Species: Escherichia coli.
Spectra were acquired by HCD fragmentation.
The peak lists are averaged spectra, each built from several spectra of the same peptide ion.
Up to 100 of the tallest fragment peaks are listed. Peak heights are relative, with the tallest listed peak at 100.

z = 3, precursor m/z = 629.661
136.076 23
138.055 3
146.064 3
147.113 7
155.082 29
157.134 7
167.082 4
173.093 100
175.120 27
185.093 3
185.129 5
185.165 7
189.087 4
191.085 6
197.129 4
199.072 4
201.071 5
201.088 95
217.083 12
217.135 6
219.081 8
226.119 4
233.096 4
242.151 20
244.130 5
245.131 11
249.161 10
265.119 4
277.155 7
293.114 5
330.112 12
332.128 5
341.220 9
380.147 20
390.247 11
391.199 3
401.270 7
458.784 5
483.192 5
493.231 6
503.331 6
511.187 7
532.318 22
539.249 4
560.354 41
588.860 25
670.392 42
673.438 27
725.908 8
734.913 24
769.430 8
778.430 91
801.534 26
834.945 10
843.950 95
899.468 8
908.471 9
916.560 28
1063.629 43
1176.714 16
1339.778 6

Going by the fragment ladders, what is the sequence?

Since the precursor at m/z 629.661 has charge 3+, its neutral mass is 1885.961 Da.

y-ion ladder, read starting at the C-terminus, from H2O plus a proton (19.018):
y1 175.120: +156.102 = R
y3 390.247: +215.127 = tentatively K + S, order unknown
y4 503.331: +113.084 = L/I
y5 560.354: +57.023 = G
y6 673.438: +113.084 = L/I
y7 801.534: +128.096 = K
y8 916.560: +115.026 = D
y9 1063.629: +147.069 = F
y10 1176.714: +113.085 = L/I
y11 1339.778: +163.064 = Y
Gap from the last y ion to MH+: 547.19 = a gap of unknown composition

In the b series, reading runs from the N-terminus and begins at a proton (1.007):
b2 201.088: +200.081 = tentatively A + E, or C + P, order unknown
b3 332.128: +131.040 = M

From b 332.128, y 1339.778 and the neutral mass: 216.07 = tentatively D + T, or E + S, order unknown

From these steps alone: <gap 200.081>M<gap 216.07>YLFDKLGL<gap 215.127>R. L is written for L/I.

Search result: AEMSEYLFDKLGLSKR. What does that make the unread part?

AE accounts for the 200.081 gap (calc. 200.080).
SE accounts for the 216.07 gap (calc. 216.075).
SK accounts for the 215.127 gap (calc. 215.127).
Total: 1885.961 Da calculated, 1885.961 Da from the precursor.

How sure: near certain, 99%
Ion assignments: 175.120 y(1) +R; 390.247 y(3) +SK; 503.331 y(4) +L; 560.354 y(5) +G; 673.438 y(6) +L; 801.534 y(7) +K; 401.270 y(7)^2; 916.560 y(8) +D; 458.784 y(8)^2; 1063.629 y(9) +F; 532.318 y(9)^2; 1176.714 y(10) +L; 588.860 y(10)^2; 1339.778 y(11) +Y; 670.392 y(11)^2; 734.913 y(12)^2 +E; 778.430 y(13)^2 +S; 843.950 y(14)^2 +M; 908.471 y(15)^2 +E; 201.088 b(2) +AE; 332.128 b(3) +M; 725.908 y(12)-H2O^2; 769.430 y(13)-H2O^2; 834.945 y(14)-H2O^2; 899.468 y(15)-H2O^2; 173.093 a(2); 189.087 int SE-CO; 191.085 int MS-CO; 199.072 int SE-H2O; 201.071 int MS-H2O; 217.083 int SE; 219.081 int MS; 244.130 int DK; 249.161 int YL-CO; 265.119 int EY-CO; 277.155 int YL; 293.114 int EY; 380.147 int SEY; 391.199 int FDK; 493.231 int SEYL; 511.187 int MSEY; 539.249 int YLFD; 136.076 Y immonium